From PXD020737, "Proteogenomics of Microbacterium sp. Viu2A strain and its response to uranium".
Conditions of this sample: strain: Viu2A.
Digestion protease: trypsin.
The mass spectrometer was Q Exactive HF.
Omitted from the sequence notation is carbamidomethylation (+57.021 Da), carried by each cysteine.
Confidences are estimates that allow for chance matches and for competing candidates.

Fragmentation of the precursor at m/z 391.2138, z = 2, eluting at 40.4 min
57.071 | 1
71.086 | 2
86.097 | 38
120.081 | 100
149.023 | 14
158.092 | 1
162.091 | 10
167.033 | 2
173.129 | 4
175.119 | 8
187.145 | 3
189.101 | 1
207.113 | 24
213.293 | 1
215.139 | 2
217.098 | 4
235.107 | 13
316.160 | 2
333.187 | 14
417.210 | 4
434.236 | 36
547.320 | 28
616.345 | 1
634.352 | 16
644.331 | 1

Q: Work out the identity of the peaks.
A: 120.081 -> imm F; 86.097 -> imm L/I; 434.236 -> y4; 547.320 -> y5; 207.113 -> a2; 634.352 -> y6; 333.187 -> y3; 235.107 -> b2; 175.119 -> y1; 417.210 -> y4-NH3; 217.098 -> b2-H2O; 187.145 -> internal IT-CO; 316.160 -> y3-NH3; 215.139 -> internal IT; 158.092 -> y1-NH3; 616.345 -> y6-H2O

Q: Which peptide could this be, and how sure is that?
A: FSITGTR (secure)

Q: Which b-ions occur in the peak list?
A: b2.